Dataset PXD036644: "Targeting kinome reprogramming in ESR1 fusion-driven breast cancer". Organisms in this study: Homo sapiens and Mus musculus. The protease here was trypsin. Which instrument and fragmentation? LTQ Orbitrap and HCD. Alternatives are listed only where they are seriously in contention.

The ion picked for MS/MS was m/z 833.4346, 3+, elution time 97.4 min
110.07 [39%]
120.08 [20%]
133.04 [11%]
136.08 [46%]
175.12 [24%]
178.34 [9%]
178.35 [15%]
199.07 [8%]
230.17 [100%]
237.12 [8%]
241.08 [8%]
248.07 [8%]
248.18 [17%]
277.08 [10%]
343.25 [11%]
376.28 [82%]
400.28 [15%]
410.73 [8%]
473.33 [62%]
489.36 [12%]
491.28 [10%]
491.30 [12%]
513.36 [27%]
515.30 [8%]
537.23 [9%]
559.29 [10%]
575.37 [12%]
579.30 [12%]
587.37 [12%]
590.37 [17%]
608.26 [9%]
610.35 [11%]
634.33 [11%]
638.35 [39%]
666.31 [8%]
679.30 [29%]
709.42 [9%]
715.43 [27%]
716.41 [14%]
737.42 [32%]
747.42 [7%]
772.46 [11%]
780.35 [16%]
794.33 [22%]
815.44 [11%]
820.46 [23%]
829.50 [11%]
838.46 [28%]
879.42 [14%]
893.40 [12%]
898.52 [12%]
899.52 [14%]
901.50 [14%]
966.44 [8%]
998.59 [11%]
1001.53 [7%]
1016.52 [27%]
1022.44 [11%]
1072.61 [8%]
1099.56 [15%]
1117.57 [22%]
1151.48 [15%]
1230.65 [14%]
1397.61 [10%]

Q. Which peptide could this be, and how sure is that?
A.
* [TMT6plex]-GIIW[Oxidation]GEDTLM[Oxidation]EYLENPK[TMT6plex] (prob. 90%)

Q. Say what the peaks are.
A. 136.08: immonium Y, 230.17: cleaved tag, 376.28: y1, 400.28: b2, 473.33: y2, 513.36: b3, 587.37: y3, 715.43: b4, 716.41: y4, 772.46: b5, 829.50: y5, 901.50: b6, 1016.52: b7, 1099.56: b8-18, 1117.57: b8, 1230.65: b9

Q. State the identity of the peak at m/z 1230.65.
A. m/z 1230.65 is labelled b9, which refers to the first 9 residues (GIIWGEDTL), charge 1+.

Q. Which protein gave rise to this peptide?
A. Cytochrome c (CYCS, P99999, Homo sapiens), residues 57 to 73.

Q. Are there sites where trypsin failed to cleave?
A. Count: 0.